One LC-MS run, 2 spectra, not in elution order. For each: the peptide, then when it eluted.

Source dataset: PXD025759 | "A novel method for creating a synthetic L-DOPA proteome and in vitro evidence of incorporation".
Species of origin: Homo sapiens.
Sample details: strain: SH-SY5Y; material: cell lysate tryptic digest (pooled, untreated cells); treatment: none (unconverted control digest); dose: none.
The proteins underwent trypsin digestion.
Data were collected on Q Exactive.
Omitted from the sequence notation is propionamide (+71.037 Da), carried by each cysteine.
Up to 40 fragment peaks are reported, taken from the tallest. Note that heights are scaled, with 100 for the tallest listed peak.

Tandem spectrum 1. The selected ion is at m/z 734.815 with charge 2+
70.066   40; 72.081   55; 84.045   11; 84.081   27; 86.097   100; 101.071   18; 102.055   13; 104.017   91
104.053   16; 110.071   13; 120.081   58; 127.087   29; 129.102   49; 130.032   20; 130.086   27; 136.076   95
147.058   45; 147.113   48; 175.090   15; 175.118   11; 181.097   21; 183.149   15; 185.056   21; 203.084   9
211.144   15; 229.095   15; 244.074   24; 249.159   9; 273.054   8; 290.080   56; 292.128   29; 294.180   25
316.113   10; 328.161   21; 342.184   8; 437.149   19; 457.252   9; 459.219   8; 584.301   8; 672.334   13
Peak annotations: y1 +K = 147.113, y2 +F = 294.180, y5 +SQY = 672.334, b2 +CD = 290.080, b3 +F = 437.149, y1-H2O = 129.102, y1-NH3 = 130.086, y5-NH3^2+ = 328.161, a1 = 147.058, imm(Q-NH3) = 84.045, imm(K-NH3) = 84.081, imm(Q) = 101.071, imm(M) = 104.053, imm(F) = 120.081, imm(Y) = 136.076
Match: CDFTQMSQYFK
Probability correct: 0.99
Other possibilities: none in contention
RT: 84.3 min

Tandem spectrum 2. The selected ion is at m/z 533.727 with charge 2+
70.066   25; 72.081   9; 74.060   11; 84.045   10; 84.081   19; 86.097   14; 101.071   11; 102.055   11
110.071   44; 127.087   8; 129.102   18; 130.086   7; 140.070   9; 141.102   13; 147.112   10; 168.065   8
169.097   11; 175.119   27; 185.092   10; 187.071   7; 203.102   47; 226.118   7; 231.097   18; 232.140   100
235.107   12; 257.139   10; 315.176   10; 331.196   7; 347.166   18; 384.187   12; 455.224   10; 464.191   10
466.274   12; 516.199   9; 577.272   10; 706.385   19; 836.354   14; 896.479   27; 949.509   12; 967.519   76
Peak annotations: y1 +R = 175.119, y3 +CD = 464.191, y4 +L = 577.272, y7 +GSD = 836.354, b2 +TE = 231.097, a1 = 74.060, a2 = 203.102, imm(E-H2O) = 84.045, imm(L/I) = 86.097, imm(E) = 102.055
Match: TEGSDLCDR
Probability correct: 0.99
Other possibilities: none in contention
RT: 31.9 min